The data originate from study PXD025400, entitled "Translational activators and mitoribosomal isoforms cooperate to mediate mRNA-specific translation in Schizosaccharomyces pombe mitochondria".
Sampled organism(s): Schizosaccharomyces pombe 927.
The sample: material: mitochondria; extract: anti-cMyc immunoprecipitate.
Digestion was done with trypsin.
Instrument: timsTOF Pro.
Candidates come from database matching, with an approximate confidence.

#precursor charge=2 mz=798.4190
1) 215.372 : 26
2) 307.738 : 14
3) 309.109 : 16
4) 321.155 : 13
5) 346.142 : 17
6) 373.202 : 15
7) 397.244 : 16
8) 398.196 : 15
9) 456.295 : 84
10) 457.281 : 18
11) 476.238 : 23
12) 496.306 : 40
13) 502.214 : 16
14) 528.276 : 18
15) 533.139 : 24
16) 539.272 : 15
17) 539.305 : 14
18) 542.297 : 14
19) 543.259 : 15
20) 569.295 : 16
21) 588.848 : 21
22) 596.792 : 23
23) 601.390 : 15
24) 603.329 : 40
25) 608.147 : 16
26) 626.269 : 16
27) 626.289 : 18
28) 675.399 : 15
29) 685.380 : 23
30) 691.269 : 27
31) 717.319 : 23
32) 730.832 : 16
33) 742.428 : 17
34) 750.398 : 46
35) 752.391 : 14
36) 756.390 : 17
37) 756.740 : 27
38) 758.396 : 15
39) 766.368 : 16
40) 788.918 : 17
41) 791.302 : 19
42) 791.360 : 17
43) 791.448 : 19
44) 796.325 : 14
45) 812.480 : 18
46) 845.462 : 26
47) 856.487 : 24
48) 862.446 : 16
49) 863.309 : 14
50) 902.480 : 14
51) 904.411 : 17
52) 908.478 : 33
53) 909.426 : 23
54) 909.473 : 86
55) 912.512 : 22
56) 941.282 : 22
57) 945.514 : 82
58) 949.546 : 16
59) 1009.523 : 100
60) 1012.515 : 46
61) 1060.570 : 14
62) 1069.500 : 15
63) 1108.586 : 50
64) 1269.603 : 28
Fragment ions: 456.295 y4 | 603.329 y5 | 750.398 y6 | 908.478 y8 | 1009.523 y9 | 1108.586 y10 | 945.514 y9-CH4SO | 626.289 y11-NH3++
Best match: TILC[Carbamidomethyl]VTSAFM[Oxidation]PAIR (confidence 90%)
Elemental formula: C70H118N18O20S2 | Monoisotopic mass: 1594.8211 Da | Precursor error: +1.5 ppm | Bond coverage: 6 of 13 | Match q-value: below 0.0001 | From protein: GPI ethanolamine phosphate transferase 2 (las21, Q09782) | Location: 518-531 | Precursor neutral mass: 1594.823 Da